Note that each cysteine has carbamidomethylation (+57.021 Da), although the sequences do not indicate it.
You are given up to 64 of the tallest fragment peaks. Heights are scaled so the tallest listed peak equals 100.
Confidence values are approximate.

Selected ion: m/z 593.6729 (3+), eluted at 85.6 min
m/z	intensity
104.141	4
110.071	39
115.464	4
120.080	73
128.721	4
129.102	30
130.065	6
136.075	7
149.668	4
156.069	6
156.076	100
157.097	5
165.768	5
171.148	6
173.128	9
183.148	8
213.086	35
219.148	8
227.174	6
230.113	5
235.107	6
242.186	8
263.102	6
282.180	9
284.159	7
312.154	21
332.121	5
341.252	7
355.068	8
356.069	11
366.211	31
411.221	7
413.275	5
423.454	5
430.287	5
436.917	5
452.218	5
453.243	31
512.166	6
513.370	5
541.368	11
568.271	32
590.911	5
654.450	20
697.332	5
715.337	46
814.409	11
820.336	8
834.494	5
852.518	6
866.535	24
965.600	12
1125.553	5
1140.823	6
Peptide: LKVSILPDVVFDSPLH - confident, 99%
Modified residues: none
Chemical formula: C84H135N19O23
Error: -0.5 ppm
Backbone bonds with an ion: 11 of 15
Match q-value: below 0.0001
From protein: Suppressor of fused homolog (SUFU, Q9UMX1)
Position in protein: 469-484
Protein's organism: Homo sapiens
Neutral mass: 1777.997 Da
Stretches of unproven order: L1-K2, S4-I5, P7-D8, P14-L15
Explained peaks: 156.076 -> y1; 366.211 -> y3; 453.243 -> y4; 568.271 -> y5; 715.337 -> y6; 814.409 -> y7; 1125.553 -> y10; 242.186 -> b2; 341.252 -> b3; 541.368 -> b5; 654.450 -> b6; 866.535 -> b8; 965.600 -> b9; 697.332 -> y6-H2O; 513.370 -> a5; 213.086 -> internal PD; 227.174 -> internal IL; 235.107 -> internal FD-CO; 263.102 -> internal FD; 312.154 -> internal PDV; 411.221 -> internal PDVV; 413.275 -> internal VSIL; 110.071 -> immonium H; 120.080 -> immonium F

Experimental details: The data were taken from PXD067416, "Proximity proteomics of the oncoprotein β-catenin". The sample is from Homo sapiens. Experimental condition: strain: HEK293T; material: cells, streptavidin pull-down of biotinylated proteins; treatment: biotin; dose: 500 µM biotin; time: 3 h biotin labelling; medium: DMEM with 10% fetal bovine serum. The protease here was trypsin. Setup: LTQ Orbitrap Velos, HCD.